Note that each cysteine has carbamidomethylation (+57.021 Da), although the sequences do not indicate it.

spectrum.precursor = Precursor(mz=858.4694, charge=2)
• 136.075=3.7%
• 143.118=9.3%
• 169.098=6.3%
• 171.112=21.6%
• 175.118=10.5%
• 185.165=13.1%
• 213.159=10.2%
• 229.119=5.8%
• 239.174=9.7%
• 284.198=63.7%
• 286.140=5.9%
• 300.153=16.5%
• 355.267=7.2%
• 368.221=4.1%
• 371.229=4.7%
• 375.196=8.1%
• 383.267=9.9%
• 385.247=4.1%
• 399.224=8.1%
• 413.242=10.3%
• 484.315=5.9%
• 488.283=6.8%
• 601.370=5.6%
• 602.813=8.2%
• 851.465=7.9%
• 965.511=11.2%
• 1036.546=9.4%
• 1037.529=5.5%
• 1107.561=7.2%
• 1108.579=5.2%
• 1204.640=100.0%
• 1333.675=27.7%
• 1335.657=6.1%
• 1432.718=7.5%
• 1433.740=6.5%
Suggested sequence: GLLVEPAANSYLLAER
Certainty: confident, 99%
Mods: none | Elemental formula: C77H126N20O24 | Share of listed intensity explained: 78% | From protein: Protein-glutamine gamma-glutamyltransferase 2 (Tgm2, Q9WVJ6) | Position in protein: 564-579 | Observed mass: 1714.924 Da | Stretches of unproven order: G1-L2, S10-Y11, A14-E15
Fragment ions:
| m/z | ion |
|---|---|
| 175.118 | y(1) |
| 375.196 | y(3) |
| 488.283 | y(4) |
| 601.370 | y(5) |
| 851.465 | y(7) |
| 965.511 | y(8) |
| 1036.546 | y(9) |
| 1107.561 | y(10) |
| 1204.640 | y(11) |
| 602.813 | y(11)^2 |
| 1333.675 | y(12) |
| 1432.718 | y(13) |
| 171.112 | b(2) |
| 284.198 | b(3) |
| 383.267 | b(4) |
| 143.118 | a(2) |
| 169.098 | PA internal |
| 185.165 | LV-CO internal |
| 213.159 | LV internal |
| 229.119 | VE internal |
| 136.075 | Imm-Y |

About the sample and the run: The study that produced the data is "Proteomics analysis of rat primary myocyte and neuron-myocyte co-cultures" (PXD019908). The material is from Rattus norvegicus. Conditions of this sample: material: neonatal cardiomyocyte and sympathetic neuron co-culture cells; treatment: co-culture with sympathetic stellate neurons. Digest: trypsin. Spectra from Q Exactive.